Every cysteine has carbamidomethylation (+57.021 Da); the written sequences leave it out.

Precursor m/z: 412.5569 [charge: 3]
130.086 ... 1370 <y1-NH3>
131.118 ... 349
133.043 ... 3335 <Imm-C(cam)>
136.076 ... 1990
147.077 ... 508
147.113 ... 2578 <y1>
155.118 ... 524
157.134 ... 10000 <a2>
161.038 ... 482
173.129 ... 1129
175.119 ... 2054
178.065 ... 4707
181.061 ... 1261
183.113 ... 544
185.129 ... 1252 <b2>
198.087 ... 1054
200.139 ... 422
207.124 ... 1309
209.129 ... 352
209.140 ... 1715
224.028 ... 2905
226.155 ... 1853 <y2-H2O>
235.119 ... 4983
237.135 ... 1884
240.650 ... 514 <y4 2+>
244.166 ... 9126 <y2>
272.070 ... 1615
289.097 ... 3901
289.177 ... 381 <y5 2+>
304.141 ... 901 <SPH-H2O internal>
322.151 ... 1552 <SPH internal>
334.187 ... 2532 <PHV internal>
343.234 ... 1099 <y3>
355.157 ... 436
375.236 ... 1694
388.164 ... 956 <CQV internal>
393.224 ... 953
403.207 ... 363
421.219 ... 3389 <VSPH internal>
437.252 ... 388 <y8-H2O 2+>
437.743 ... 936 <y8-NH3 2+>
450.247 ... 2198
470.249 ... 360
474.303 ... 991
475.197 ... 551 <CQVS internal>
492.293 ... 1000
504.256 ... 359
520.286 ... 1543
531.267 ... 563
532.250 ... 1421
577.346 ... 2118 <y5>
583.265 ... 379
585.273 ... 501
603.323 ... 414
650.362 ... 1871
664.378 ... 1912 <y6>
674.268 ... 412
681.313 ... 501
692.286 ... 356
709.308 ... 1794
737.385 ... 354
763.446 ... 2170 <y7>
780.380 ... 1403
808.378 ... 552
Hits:
#1 ALCQVSPHVPK 99%
PTMs: only the fixed ones; Molecular formula: C54H90N16O15S; Calculated mass: 1234.6492 Da; Error: -0.3 ppm; Matched intensity: 47%; Backbone bonds with an ion: 8 of 10; Species: Cajanus cajan

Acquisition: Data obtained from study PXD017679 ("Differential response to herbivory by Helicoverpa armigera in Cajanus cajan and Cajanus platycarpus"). Source organism: Cajanus cajan. Conditions of this sample: material: leaf. The enzyme used for digestion was trypsin. Mass spectrometer used: Q Exactive HF.